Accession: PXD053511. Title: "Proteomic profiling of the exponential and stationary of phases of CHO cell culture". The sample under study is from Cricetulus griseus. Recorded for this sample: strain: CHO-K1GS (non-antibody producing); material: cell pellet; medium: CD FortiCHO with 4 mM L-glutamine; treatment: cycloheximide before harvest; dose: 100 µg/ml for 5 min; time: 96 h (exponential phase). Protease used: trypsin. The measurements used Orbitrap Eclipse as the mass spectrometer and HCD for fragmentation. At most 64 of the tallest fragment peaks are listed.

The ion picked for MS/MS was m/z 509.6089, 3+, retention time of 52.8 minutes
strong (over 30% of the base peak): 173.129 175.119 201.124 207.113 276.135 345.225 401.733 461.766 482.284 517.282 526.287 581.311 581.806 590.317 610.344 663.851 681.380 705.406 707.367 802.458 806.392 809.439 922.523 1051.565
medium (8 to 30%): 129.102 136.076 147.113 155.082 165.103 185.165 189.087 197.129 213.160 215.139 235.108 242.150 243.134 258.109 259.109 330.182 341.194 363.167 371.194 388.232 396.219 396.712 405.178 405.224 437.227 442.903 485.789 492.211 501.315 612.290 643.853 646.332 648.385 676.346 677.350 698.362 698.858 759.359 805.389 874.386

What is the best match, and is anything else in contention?
LSFQELQAQHGIR (confident)

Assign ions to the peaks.
173.13 [a2], 175.12 [y1], 201.12 [b2], 207.11 [internal SF-CO], 215.14 [internal EL-CO], 235.11 [internal SF], 242.15 [internal LQ], 243.13 [internal EL], 258.11 [internal QE], 276.14 [internal FQ], 330.18 [b3-H2O], 341.19 [y6 2+], 345.23 [y3], 363.17 [internal SFQ], 371.19 [internal QEL], 396.71 [y7-NH3 2+], 405.18 [internal FQE], 405.22 [y7 2+], 442.90 [y11 3+], 461.77 [y8 2+], 482.28 [y4], 492.21 [internal SFQE], 517.28 [y9-H2O 2+], 526.29 [y9 2+], 581.31 [y10-H2O 2+], 581.81 [y10-NH3 2+], 590.32 [y10 2+], 610.34 [y5], 663.85 [y11 2+], 681.38 [y6], 698.36 [y12-H2O 2+], 698.86 [y12-NH3 2+], 707.37 [y12 2+], 809.44 [y7], 922.52 [y8], 1051.57 [y9]